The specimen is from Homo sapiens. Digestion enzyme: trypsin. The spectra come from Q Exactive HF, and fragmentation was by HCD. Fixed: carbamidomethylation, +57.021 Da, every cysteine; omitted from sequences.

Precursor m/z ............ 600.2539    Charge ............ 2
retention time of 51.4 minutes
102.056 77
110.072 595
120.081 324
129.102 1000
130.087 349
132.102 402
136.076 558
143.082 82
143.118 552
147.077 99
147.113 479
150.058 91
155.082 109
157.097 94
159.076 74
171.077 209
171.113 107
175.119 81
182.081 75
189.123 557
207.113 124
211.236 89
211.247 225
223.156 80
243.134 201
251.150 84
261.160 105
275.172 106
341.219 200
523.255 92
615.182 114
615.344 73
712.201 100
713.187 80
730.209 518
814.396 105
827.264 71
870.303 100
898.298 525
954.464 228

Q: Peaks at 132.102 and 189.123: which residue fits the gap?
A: The gap amounts to 57.021; the matching residue is glycine (G) at residue mass 57.021.

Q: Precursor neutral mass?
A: It is 1198.493 Da, since (m/z − 1.00728) × 2 gives that value.

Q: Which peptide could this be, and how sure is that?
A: CDSHDDPALGL
Assignment confidence: very high, 99%
Also possible: none close

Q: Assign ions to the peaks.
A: 110.072 -> immonium H; 132.102 -> y1; 171.113 -> y2-H2O; 189.123 -> y2; 615.182 -> b5; 712.201 -> b6-H2O; 730.209 -> b6; 827.264 -> b7; 870.303 -> a8; 898.298 -> b8

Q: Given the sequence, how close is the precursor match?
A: Compared with the calculated m/z (600.2535), the error amounts to +0.7 ppm.

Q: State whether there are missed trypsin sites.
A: Zero missed sites.

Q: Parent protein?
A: Laminin subunit beta-2 (LAMB2, P55268), residues 423 to 433.

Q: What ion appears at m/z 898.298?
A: m/z 898.298 corresponds to b8, i.e. the first 8 residues (CDSHDDPA), charge 1+.